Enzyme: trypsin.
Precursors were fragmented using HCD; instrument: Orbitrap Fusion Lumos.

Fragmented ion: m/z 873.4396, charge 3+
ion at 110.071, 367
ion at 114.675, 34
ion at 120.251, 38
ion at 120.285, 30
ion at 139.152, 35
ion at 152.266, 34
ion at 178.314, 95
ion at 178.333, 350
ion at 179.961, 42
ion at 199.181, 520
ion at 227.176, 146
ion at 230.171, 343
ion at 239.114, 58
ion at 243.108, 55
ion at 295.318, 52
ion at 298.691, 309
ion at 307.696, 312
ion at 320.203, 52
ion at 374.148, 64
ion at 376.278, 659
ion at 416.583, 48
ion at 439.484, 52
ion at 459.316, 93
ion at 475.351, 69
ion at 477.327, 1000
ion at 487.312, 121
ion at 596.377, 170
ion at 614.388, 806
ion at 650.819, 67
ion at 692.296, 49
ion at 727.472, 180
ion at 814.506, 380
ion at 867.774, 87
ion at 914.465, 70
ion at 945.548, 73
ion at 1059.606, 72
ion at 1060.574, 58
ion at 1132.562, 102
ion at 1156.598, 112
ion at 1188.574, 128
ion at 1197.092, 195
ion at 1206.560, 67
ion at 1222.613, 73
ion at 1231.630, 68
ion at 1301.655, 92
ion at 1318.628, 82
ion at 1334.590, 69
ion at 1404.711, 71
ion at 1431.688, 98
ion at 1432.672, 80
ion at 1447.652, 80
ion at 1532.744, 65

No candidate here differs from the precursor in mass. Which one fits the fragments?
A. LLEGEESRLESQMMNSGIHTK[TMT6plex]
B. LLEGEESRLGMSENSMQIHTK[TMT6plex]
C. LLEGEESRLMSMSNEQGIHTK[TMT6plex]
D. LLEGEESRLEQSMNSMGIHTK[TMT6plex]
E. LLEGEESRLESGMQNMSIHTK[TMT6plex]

Answer: E (LLEGEESRLESGMQNMSIHTK[TMT6plex]). How many b and y ions does each candidate match? 8 for A, 8 for B, 7 for C, 8 for D and 11 for E.

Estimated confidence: firm
Marked peaks:
110.071 → immonium H
199.181 → a2
227.176 → b2
230.171 → intact tag
239.114 → int HT
298.691 → y3-H2O++
307.696 → y3++
376.278 → y1
459.316 → y2-H2O
477.327 → y2
596.377 → y3-H2O
614.388 → y3
727.472 → y4
814.506 → y5
867.774 → precursor-NH3+++
914.465 → b8
945.548 → y6
1156.598 → b10
1301.655 → y9-NH3
1431.688 → b13